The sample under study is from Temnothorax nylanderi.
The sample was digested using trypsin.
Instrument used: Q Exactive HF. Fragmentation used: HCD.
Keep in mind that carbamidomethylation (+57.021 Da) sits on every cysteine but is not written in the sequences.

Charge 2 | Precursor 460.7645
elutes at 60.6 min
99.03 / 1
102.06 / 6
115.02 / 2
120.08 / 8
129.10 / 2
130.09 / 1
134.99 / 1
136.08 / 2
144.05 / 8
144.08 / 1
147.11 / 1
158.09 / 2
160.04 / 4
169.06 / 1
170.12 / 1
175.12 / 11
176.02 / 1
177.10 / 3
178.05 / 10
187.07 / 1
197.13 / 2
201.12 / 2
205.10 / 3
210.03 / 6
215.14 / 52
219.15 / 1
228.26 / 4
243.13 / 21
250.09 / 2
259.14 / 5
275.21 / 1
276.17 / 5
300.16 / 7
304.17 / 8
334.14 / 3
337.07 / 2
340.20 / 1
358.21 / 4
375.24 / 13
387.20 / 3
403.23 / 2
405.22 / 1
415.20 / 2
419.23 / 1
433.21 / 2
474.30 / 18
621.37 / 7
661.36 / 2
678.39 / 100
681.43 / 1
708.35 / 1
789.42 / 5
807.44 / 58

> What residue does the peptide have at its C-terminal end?
It is arginine (R).

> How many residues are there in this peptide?
Residues: 8.

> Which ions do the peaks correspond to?
102.06: immonium E
120.08: immonium F
158.09: y1-NH3+
169.06: internal EG-H2O
175.12: y1+
177.10: internal GF-CO
187.07: internal EG
201.12: internal VT
205.10: internal GF
215.14: a2+
243.13: b2+
259.14: y2-NH3+
276.17: y2+
300.16: b3+
304.17: internal GFV
334.14: internal EGF
358.21: y3-NH3+
375.24: y3+
403.23: internal GFVV
433.21: internal EGFV
474.30: y4+
621.37: y5+
661.36: y6-NH3+
678.39: y6+
789.42: y7-H2O+
807.44: y7+

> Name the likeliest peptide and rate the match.
IEGFVVTR, confident